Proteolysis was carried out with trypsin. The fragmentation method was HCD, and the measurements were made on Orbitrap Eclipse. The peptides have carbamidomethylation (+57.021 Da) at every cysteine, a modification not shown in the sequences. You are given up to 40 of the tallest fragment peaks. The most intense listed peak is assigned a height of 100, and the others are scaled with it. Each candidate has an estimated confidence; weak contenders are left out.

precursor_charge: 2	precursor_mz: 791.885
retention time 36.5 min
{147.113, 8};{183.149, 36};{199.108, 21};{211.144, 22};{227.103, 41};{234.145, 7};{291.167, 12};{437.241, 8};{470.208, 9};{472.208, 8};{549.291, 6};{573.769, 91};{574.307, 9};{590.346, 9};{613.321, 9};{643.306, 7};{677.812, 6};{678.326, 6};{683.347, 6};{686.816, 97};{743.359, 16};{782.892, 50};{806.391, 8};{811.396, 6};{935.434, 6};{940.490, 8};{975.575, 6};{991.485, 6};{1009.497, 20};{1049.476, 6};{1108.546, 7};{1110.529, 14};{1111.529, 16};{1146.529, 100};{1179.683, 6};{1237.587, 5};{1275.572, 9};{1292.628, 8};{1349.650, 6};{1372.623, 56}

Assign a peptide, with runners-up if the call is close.
PLPEPNEQESESVK
Match confidence: 99%

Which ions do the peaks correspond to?
147.113: y1+, 183.149: a2+, 199.108: int. PE-CO, 211.144: b2+, 227.103: int. PE, 437.241: b4+, 549.291: y5+, 573.769: y10++, 677.812: y12-H2O++, 678.326: y6+, 686.816: y12++, 743.359: y13++, 806.391: y7+, 935.434: y8+, 1049.476: y9+, 1146.529: y10+, 1275.572: y11+, 1372.623: y12+

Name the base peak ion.
It is y10+ at m/z 1146.529: the last 10 residues (PNEQESESVK), charge 1+.

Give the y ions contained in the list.
y1, y5, y6, y7, y8, y9, y10, y11, y12 and y13.